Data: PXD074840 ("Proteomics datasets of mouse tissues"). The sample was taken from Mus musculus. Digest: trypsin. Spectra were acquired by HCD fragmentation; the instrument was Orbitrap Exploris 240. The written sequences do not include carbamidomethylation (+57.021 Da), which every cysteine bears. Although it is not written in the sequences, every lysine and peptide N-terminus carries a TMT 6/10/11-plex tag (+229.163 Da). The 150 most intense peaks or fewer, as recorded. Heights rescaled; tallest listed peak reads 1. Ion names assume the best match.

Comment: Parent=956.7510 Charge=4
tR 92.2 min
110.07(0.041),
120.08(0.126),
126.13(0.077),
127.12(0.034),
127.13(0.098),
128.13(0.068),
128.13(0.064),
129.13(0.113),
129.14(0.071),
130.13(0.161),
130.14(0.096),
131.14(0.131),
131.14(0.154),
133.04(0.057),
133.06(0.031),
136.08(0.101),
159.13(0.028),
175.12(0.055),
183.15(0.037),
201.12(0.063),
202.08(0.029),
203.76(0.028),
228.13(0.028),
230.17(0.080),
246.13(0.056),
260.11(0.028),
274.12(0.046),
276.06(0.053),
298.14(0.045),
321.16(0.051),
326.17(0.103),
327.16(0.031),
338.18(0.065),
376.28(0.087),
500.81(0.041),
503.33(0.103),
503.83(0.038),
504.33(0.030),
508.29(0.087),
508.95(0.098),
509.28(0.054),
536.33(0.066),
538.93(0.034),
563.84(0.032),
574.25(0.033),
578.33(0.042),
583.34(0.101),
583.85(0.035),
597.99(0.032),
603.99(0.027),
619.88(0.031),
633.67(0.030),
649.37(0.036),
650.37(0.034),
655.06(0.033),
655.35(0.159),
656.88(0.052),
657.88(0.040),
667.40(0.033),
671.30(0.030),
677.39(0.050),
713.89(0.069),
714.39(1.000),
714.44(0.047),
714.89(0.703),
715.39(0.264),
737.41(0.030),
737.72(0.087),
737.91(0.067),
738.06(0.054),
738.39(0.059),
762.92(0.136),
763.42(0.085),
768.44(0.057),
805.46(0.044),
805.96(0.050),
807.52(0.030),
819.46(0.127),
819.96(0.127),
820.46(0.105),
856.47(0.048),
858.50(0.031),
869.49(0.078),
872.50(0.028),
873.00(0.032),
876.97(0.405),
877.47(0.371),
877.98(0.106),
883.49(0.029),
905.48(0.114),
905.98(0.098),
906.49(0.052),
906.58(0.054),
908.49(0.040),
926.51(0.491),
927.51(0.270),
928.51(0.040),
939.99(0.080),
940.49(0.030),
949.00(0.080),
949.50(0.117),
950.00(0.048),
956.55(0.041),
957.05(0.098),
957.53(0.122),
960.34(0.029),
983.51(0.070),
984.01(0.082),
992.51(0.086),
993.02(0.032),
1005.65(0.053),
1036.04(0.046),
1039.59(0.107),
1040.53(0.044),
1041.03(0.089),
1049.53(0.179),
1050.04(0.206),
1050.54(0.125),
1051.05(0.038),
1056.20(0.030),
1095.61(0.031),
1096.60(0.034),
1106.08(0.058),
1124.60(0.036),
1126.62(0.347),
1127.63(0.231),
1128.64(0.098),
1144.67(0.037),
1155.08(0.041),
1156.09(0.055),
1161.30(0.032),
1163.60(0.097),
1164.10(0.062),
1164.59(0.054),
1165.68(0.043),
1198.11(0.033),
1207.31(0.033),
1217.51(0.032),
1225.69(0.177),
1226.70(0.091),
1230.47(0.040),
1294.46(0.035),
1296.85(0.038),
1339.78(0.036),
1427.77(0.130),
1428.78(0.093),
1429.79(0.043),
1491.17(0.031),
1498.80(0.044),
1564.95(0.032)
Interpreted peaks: y1 at 175.12; y2 at 338.18; y4 at 508.29; y5 at 655.35; y6 at 768.44; y7 at 869.49; y8 at 926.51; y9 at 1039.59; y10 at 1126.62; y11 at 1225.69; y13 at 1498.80; b3 at 807.52; b4 at 906.58; b5 at 1005.65; b5^2+ at 503.33; b6 at 1165.68; b6^2+ at 583.34; b7^2+ at 656.88; b8 at 1427.77; b8^2+ at 714.39; b9^2+ at 762.92; b10^2+ at 819.46; b11^2+ at 876.97; b12^2+ at 905.48; b13^2+ at 949.00; b14^2+ at 992.51; b15^2+ at 1049.53; b16^2+ at 1106.08; b17^2+ at 1163.60; y2-NH3 at 321.16; y8-H2O at 908.49; b13-H2O^2+ at 939.99; b14-H2O^2+ at 983.51; b15-H2O^2+ at 1040.53; b15-NH3^2+ at 1041.03; b17-NH3^2+ at 1155.08; internal-SI at 201.12; internal-SN at 202.08; internal-NI at 228.13; internal-CL-CO at 246.13; internal-VC at 260.11; internal-CL at 274.12; internal-DC at 276.06; internal-DPL at 326.17; imm. F at 120.08; imm. C(cam) at 133.04; imm. Y at 136.08; cleaved tag at 230.17; tag reporter at 126.13; tag reporter at 127.12; tag reporter at 127.13; tag reporter at 128.13; tag reporter at 128.13; tag reporter at 129.13; tag reporter at 129.14; tag reporter at 130.13; tag reporter at 130.14; tag reporter at 131.14; tag reporter at 131.14; b5^2+ 13C at 503.83; b5^2+ 13C2 at 504.33; b6^2+ 13C at 583.85; b8^2+ 13C at 714.89; b8^2+ 13C2 at 715.39; b9^2+ 13C at 763.42; b10^2+ 13C at 819.96; b10^2+ 13C2 at 820.46; b11^2+ 13C at 877.47; b11^2+ 13C2 at 877.98; b12^2+ 13C at 905.98; b12^2+ 13C2 at 906.49; y8 13C at 927.51; y8 13C2 at 928.51; b13-H2O^2+ 13C at 940.49; b13^2+ 13C at 949.50; b13^2+ 13C2 at 950.00; b14-H2O^2+ 13C at 984.01; b14^2+ 13C at 993.02; b15^2+ 13C at 1050.04; b15^2+ 13C2 at 1050.54; b15^2+ 13C3 at 1051.05; y10 13C at 1127.63; y10 13C2 at 1128.64; b17^2+ 13C at 1164.10; b17^2+ 13C2 at 1164.59; y11 13C at 1226.70; b8 13C at 1428.78; b8 13C2 at 1429.79
Best hit: GKYVVCFDPLDGSSNIDCLVSIGTIFGIYR, firm, 99%
Molecular formula: C167[13C]8H273N39[15N]2O50S2; Error: +0.5 ppm; Backbone bonds with an ion: 25 of 29; Protein: Fructose-1,6-bisphosphatase 1 (Fbp1, Q9QXD6); Protein's organism: Mus musculus; Observed mass: 3822.975 Da; Order not fixed by the main ion series: G1-Y3, C18-L19, G27-I28